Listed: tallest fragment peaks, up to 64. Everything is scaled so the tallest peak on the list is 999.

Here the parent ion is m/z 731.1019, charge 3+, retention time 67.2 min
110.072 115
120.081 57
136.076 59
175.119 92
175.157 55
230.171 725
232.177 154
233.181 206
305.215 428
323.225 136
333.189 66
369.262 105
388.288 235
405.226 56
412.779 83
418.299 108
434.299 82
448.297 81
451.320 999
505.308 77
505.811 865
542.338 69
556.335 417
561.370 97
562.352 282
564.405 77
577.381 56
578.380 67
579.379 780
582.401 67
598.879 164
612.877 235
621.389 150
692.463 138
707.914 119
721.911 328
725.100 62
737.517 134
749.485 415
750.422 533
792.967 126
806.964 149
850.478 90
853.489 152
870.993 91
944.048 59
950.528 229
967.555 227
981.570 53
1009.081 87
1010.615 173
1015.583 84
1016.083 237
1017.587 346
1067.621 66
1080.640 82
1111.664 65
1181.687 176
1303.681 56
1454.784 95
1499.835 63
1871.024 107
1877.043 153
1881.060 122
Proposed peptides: {"(tmtpro)-K(tmtpro)SADTLW(diox)GIQK(tmtpro)": "90%"}
Mods: a TMTpro tag on the N-terminus, a TMTpro tag on K1, dioxidation on W7 and a TMTpro tag on K11
Monoisotopic mass: 2190.2830 Da
Precursor mass error: +0.4 ppm
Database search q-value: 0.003
From protein: L-lactate dehydrogenase A chain (LDHA, P00338)
Species: Homo sapiens
Stretches of unproven order: none
What each peak is:
- 305.215: whole tag
- 369.262: b1^2
- 412.779: b2^2
- 434.299: y1-NH3
- 448.297: b3^2
- 451.320: y1
- 505.811: b4^2
- 556.335: b5^2
- 561.370: y2-H2O
- 562.352: y2-NH3
- 579.379: y2
- 612.877: b6^2
- 692.463: y3
- 721.911: b7^2
- 725.100: precursor-H2O^3
- 737.517: b1
- 749.485: y4
- 750.422: b8^2
- 806.964: b9^2
- 870.993: b10^2
- 950.528: y5-NH3
- 967.555: y5
- 1010.615: b4
- 1080.640: y6
- 1111.664: b5
- 1181.687: y7
- 1454.784: y10
- 1499.835: b8

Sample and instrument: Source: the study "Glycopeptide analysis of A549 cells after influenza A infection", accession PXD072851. Recorded for this sample: organism: Homo sapiens; influenza A virus; strain: A549; material: cells; fraction: F13. Protease: trypsin. The data were collected using HCD fragmentation.